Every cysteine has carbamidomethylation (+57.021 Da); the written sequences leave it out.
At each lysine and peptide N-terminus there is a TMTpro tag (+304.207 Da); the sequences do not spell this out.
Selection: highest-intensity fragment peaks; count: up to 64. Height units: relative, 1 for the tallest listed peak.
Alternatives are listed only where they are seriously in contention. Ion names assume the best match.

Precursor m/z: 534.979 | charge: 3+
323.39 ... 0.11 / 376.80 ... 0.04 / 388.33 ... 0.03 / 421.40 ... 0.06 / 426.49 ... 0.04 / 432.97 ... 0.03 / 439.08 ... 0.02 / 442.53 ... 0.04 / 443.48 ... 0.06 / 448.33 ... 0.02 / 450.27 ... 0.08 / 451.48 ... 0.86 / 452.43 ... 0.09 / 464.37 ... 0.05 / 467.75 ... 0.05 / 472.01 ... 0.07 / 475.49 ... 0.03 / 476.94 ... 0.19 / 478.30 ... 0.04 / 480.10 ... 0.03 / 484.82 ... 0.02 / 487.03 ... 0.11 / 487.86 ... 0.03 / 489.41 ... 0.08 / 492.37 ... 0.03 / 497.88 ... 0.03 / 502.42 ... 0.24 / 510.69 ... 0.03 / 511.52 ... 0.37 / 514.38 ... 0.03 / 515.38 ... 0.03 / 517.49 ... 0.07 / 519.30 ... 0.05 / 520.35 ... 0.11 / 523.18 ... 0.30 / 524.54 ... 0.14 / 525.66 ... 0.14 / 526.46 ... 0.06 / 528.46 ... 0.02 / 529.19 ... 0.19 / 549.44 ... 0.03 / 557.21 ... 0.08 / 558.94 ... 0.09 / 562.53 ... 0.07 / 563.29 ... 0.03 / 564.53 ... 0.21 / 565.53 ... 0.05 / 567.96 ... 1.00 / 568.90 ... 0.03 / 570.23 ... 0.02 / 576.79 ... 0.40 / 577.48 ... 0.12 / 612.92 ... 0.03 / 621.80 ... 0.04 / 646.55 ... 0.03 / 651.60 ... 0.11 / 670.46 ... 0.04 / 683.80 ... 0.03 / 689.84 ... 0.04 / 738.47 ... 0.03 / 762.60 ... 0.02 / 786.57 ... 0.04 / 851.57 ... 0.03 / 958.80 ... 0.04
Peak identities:
y1 +K 451.48
y2 +L 564.53
y3 +S 651.60
b5 738.47
b6 +L 851.57
b7^2 +T 476.94
b8^2 +S 520.35
b9^2 +L 576.79
b2-H2O 489.41
b8-H2O^2 511.52
b9-H2O^2 567.96
precursor-H2O^3 529.19
y1+i 452.43
y2+i 565.53
Likeliest peptide: SDSSGLTSLK
Match confidence: probable
Modifications: only the fixed ones
Elemental formula: C56[13C]14H121N13[15N]4O24
Intensity explained: 56%
Bonds covered: 5 of 9
Protein match: Nucleolar protein 8 (NOL8, Q76FK4)
Measured neutral mass: 1601.915 Da

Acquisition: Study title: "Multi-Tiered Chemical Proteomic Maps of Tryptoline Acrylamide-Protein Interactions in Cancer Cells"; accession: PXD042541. The sample comes from Homo sapiens. The sample: strain: Ramos; material: cells. Proteolytic enzyme: trypsin. The fragments were produced by CID. Fragments were measured at unit resolution, so match them within 0.5 m/z.